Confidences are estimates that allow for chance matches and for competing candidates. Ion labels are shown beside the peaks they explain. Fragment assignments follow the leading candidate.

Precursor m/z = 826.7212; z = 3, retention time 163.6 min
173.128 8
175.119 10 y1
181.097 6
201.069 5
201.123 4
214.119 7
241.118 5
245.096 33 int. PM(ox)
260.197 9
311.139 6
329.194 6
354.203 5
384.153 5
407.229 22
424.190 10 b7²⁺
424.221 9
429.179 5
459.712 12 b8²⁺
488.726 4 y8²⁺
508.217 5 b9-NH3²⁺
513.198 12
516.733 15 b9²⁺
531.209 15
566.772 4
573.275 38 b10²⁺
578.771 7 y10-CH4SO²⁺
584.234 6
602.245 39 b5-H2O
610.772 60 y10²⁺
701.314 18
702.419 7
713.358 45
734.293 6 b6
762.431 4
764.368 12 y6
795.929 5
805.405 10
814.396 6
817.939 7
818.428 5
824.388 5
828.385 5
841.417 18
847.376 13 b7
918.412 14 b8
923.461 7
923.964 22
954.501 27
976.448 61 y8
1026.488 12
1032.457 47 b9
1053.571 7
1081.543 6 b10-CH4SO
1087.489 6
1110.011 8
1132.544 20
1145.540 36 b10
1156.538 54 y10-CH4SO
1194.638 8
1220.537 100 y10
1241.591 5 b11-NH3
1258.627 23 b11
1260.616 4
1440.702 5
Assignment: THFM(ox)SNLANLIPM(ox)PDYNQSPR
P(correct): 90%
Runners-up: none
PTMs: oxidation on M4 and oxidation on M13
Calculated monoisotopic mass: 2477.1468 Da
Precursor error: -2.0 ppm
Bond coverage: 9 of 20
Protein: DNA-directed RNA polymerase I subunit RPA2 (Polr1B, P20028)
Residues: 662-682
Taxon: Drosophila melanogaster
Precursor neutral mass: 2477.142 Da

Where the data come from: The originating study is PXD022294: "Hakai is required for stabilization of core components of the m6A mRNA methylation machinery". Species: Drosophila melanogaster. enzyme=trypsin. Spectra were acquired by HCD fragmentation; the instrument was Q Exactive Plus.